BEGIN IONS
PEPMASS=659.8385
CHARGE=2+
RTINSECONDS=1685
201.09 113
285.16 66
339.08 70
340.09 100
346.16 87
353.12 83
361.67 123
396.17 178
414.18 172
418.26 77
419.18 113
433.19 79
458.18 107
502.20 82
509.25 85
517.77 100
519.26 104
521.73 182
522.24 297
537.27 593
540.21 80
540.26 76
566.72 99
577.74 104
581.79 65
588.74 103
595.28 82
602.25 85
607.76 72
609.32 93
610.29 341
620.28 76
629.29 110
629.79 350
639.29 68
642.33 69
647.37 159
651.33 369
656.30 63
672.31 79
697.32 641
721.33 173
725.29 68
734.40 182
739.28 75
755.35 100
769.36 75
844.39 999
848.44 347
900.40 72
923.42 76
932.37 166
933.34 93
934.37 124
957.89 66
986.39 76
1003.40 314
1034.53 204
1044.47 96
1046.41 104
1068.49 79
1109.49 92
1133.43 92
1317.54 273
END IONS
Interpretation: GNIWNSSAAGITK (80%)
Observed mass: 1317.662 Da
Identified fragments: 418.26 -> y4 | 647.37 -> y7 | 734.40 -> y8 | 848.44 -> y9 | 1034.53 -> y10 | 517.77 -> y10++ | 285.16 -> b3 | 672.31 -> b6 | 509.25 -> y10-NH3++ | 651.33 -> parent-NH3++

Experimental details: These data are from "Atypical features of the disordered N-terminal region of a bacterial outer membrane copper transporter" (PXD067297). The biological material was derived from Caulobacter vibrioides NA1000. Recorded for this sample: strain: NA1000; medium: PYE. Proteolytic enzyme: trypsin. The instrument used was timsTOF Pro.